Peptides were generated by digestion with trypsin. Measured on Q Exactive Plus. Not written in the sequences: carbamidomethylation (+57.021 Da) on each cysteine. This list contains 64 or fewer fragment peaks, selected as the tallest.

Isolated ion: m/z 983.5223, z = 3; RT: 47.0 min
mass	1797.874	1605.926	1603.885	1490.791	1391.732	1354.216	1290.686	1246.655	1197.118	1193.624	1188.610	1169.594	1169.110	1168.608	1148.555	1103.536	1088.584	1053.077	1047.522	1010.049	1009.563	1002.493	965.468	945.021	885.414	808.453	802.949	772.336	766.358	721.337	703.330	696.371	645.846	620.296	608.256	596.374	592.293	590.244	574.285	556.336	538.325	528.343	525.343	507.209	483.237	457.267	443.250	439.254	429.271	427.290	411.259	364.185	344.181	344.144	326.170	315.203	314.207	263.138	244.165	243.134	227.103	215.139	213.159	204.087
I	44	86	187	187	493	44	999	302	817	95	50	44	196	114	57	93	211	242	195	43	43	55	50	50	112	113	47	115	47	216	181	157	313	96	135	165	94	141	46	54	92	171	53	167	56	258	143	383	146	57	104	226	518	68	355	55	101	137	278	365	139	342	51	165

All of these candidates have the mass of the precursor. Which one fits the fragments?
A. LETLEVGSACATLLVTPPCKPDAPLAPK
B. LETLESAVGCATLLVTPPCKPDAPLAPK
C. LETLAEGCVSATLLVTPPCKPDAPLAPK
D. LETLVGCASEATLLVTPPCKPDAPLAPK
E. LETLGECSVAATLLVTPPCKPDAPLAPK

Answer: D, LETLVGCASEATLLVTPPCKPDAPLAPK. Totals of matched b and y ions: 17 for A, 17 for B, 17 for C, 23 for D and 17 for E.

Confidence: very strong, 99%
Peak assignments: 213.159 -> int LV, 215.139 -> a2, 243.134 -> b2, 244.165 -> y2, 314.207 -> int TLV, 315.203 -> y3, 326.170 -> b3-18, 344.181 -> b3, 411.259 -> y4-17, 427.290 -> int TLLV, 429.271 -> a4, 439.254 -> b4-18, 443.250 -> int ETLV, 457.267 -> b4, 483.237 -> int PPCK, 525.343 -> y5, 538.325 -> b5-18, 556.336 -> b5, 596.374 -> y6, 645.846 -> y12(2+), 696.371 -> y13(2+), 808.453 -> y8, 945.021 -> y18(2+), 1009.563 -> y19(2+), 1053.077 -> y20(2+), 1088.584 -> y21(2+), 1168.608 -> y22(2+), 1169.110 -> y22(2+) iso1, 1188.610 -> y23-17(2+), 1193.624 -> y11, 1197.118 -> y23(2+), 1246.655 -> y24(2+), 1290.686 -> y12, 1391.732 -> y13, 1490.791 -> y14, 1603.885 -> y15